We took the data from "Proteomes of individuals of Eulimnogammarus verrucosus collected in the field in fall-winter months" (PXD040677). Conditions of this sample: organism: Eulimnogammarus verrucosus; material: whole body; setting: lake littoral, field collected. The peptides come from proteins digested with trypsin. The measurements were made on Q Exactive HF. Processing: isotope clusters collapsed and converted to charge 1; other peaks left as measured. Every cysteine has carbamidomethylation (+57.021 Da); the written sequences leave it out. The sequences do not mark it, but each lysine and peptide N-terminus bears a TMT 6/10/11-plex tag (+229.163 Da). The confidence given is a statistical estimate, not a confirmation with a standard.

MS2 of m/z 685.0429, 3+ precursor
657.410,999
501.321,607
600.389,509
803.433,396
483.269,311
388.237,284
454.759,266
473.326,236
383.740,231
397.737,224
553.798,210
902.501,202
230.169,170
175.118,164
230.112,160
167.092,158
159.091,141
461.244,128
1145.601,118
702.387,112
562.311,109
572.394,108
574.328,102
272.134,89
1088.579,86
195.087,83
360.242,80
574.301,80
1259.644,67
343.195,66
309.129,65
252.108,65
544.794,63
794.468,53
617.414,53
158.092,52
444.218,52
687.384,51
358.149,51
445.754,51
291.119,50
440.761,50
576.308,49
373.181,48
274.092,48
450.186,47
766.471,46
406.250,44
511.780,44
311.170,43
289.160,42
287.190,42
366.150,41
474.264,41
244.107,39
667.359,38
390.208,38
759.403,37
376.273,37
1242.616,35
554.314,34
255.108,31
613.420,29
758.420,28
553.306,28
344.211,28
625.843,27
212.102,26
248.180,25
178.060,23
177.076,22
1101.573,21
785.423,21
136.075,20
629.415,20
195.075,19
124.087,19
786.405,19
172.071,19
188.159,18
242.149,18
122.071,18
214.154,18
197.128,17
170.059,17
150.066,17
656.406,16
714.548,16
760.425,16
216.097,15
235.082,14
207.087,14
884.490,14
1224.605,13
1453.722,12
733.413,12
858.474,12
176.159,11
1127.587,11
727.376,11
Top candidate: GTLVGHNGWVTQIATNR
Confidence: near certain, 99%
Precursor error: +0.1 ppm; Matched intensity: 81%; Backbone bonds with an ion: 16 of 16; Precursor neutral mass: 2052.107 Da
Peak assignments:
- y1-NH3+, 158.092
- imm(W), 159.091
- internal GH-CO, 167.092
- internal NG, 172.071
- y1+, 175.118
- internal GH, 195.087
- internal TQ-H2O, 212.102
- internal QI-CO, 214.154
- internal TN, 216.097
- internal TQ, 230.112
- cleaved tag, 230.169
- internal QI, 242.149
- internal GW, 244.107
- internal HN, 252.108
- y2-NH3+, 272.134
- b1+, 287.190
- y2+, 289.160
- internal GHN, 309.129
- internal TQI, 343.195
- internal NGW, 358.149
- a2+, 360.242
- internal GHNG, 366.150
- y3-NH3+, 373.181
- b2+, 388.237
- y3+, 390.208
- b6++, 397.737
- y4-NH3+, 444.218
- b7-H2O++, 445.754
- b7++, 454.759
- y4+, 461.244
- a3+, 473.326
- b8-H2O++, 474.264
- b8++, 483.269
- b3+, 501.321
- y9++, 544.794
- a4+, 572.394
- y5+, 574.328
- b9++, 576.308
- b4+, 600.389
- b10++, 625.843
- a5+, 629.415
- b5+, 657.410
- b11-H2O++, 667.359
- y6+, 702.387
- a6+, 766.471
- y7-H2O+, 785.423
- y7-NH3+, 786.405
- b6+, 794.468
- y7+, 803.433
- y8-H2O+, 884.490
- y8+, 902.501
- y9+, 1088.579
- y10-H2O+, 1127.587
- y10+, 1145.601
- y11-NH3+, 1242.616
- y11+, 1259.644
- y13+, 1453.722